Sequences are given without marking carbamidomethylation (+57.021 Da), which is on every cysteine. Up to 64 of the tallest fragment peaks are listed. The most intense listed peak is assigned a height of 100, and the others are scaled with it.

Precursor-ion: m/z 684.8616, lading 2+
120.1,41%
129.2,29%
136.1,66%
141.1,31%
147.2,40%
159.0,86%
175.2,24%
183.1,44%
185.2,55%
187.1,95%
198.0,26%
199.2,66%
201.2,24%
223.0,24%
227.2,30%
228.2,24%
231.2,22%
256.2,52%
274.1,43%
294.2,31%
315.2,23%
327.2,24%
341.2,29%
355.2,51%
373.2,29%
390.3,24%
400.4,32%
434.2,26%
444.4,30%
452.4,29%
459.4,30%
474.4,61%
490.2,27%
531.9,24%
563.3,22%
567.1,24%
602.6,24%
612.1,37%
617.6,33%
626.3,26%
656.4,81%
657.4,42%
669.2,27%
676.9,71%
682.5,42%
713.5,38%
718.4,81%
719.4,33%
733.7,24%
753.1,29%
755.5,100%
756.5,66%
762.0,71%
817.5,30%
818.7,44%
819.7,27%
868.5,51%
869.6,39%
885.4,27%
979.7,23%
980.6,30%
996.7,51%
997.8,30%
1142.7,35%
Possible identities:
* GESVQIVGFGTFK, firm
Modified residues: none | Calculated monoisotopic mass: 1367.7085 Da | Bond coverage: 9 of 12 | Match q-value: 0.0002 | Precursor neutral mass: 1367.709 Da | Stretches of unproven order: G1-E2, G8-F9, G10-T11
Peak labels:
120.1,41% [F immonium]
129.2,29% [y1-18]
136.1,66% [none]
141.1,31% [none]
147.2,40% [y1]
159.0,86% [a2]
175.2,24% [none]
183.1,44% [none]
185.2,55% [none]
187.1,95% [b2]
198.0,26% [none]
199.2,66% [none]
201.2,24% [none]
223.0,24% [none]
227.2,30% [none]
228.2,24% [none]
231.2,22% [none]
256.2,52% [b3-18]
274.1,43% [b3]
294.2,31% [y2]
315.2,23% [none]
327.2,24% [none]
341.2,29% [none]
355.2,51% [b4-18]
373.2,29% [b4]
390.3,24% [none]
400.4,32% [none]
434.2,26% [none]
444.4,30% [none]
452.4,29% [y4]
459.4,30% [none]
474.4,61% [none]
490.2,27% [none]
531.9,24% [none]
563.3,22% [none]
567.1,24% [none]
602.6,24% [none]
612.1,37% [none]
617.6,33% [none]
626.3,26% [none]
656.4,81% [y6]
657.4,42% [y6 iso1]
669.2,27% [none]
676.9,71% [none]
682.5,42% [none]
713.5,38% [b7]
718.4,81% [none]
719.4,33% [none]
733.7,24% [none]
753.1,29% [none]
755.5,100% [y7]
756.5,66% [none]
762.0,71% [none]
817.5,30% [none]
818.7,44% [none]
819.7,27% [none]
868.5,51% [y8]
869.6,39% [none]
885.4,27% [none]
979.7,23% [y9-17]
980.6,30% [none]
996.7,51% [y9]
997.8,30% [y9 iso1]
1142.7,35% [none]

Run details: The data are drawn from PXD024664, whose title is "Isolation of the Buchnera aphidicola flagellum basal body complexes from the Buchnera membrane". This one is from Buchnera aphidicola str. APS (Acyrthosiphon pisum). The sample: strain: APS (symbiont of Acyrthosiphon pisum); material: Buchnera cells isolated from pea aphids; host: Acyrthosiphon pisum line LSR1, 4th instar. The digesting enzyme was trypsin. The mass spectrometer was Orbitrap Fusion. Fragment masses are of low resolution, good to about 0.5 m/z.